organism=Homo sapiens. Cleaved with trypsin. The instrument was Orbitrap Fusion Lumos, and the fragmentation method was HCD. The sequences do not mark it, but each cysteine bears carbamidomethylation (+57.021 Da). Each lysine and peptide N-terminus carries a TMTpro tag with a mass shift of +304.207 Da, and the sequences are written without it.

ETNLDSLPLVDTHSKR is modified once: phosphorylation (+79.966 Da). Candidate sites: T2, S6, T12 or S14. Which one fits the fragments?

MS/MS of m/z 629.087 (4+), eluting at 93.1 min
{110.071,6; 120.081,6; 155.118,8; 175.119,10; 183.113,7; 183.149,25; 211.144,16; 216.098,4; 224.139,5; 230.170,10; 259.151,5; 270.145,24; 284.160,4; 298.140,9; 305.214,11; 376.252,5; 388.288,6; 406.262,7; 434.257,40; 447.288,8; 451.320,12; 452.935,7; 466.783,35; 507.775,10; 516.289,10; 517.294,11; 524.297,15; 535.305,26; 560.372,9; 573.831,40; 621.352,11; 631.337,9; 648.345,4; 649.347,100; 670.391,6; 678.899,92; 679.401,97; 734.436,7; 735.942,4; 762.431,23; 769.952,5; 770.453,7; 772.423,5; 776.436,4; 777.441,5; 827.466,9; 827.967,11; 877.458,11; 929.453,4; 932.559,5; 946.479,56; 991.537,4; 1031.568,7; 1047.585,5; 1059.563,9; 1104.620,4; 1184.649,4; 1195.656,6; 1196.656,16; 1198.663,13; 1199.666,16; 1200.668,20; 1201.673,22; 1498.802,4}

With the modification at S6, the peptide reads ETNLDS(ph)LPLVDTHSKR. Putting the modification on S6 matches b2 at 535.305, b3 at 649.347 and b4 at 762.431; putting it on T2 does not. S6, not T12, is consistent with y5^2+ at 466.783, y7^2+ at 573.831 and y9^2+ at 678.899. Supporting ion data: y5^2+ at 466.783, y7^2+ at 573.831 and y9^2+ at 678.899. Fit: S6, not S14.

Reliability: almost certain
Assignments: 649.347 b3, 679.401 y9^2+ iso1, 678.899 y9^2+, 946.479 b6-98, 573.831 y7^2+, 434.257 b1, 466.783 y5^2+, 535.305 b2, 183.149 int(LP-28), 762.431 b4, 211.144 int(LP), 524.297 y6^2+, 827.967 y12-98^2+ iso1, 305.214 intact tag, 517.294 b2-18, 877.458 b5, 621.352 a3, 175.119 y1, 1059.563 b7-98, 631.337 b3-18, 827.466 y12-98^2+, 770.453 y11-98^2+ iso1, 406.262 a1, 452.935 y9^3+, 734.436 a4, 670.391 y9-17^2+, 110.071 imm H, 769.952 y11-98^2+, 932.559 y5, 1047.585 y6, 216.098 int(TN)